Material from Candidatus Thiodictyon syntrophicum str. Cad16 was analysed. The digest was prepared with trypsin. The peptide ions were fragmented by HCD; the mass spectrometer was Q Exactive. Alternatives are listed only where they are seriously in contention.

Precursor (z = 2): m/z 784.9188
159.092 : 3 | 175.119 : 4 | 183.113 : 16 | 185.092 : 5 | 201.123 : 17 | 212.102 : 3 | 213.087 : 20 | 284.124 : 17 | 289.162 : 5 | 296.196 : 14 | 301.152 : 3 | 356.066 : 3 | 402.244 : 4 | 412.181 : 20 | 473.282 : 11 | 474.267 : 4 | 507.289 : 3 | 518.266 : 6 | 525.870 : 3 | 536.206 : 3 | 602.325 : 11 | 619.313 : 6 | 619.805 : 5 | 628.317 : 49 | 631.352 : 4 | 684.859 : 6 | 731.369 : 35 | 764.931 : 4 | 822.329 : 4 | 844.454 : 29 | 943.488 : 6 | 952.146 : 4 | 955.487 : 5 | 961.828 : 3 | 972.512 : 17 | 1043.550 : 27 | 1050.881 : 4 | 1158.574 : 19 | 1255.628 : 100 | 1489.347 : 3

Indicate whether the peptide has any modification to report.
No, none to report.

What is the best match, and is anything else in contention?
- VTIPDAQIEEALNR 0.99

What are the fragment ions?
175.119 = y1, 183.113 = b2-H2O, 185.092 = internal-PD-CO, 201.123 = b2, 213.087 = internal-PD, 284.124 = internal-PDA, 289.162 = y2, 296.196 = b3-H2O, 402.244 = y3, 412.181 = internal-PDAQ, 473.282 = y4, 602.325 = y5, 619.313 = y11-H2O^2, 619.805 = y11-NH3^2, 628.317 = y11^2, 684.859 = y12^2, 731.369 = y6, 844.454 = y7, 955.487 = y8-NH3, 972.512 = y8, 1043.550 = y9, 1158.574 = y10, 1255.628 = y11

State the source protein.
CYTH domain-containing protein (THSYN_15970, A0A2K8U9T7), residues 29 to 42.

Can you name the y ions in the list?
y1, y2, y3, y4, y5, y6, y7, y8, y9, y10, y11 and y12.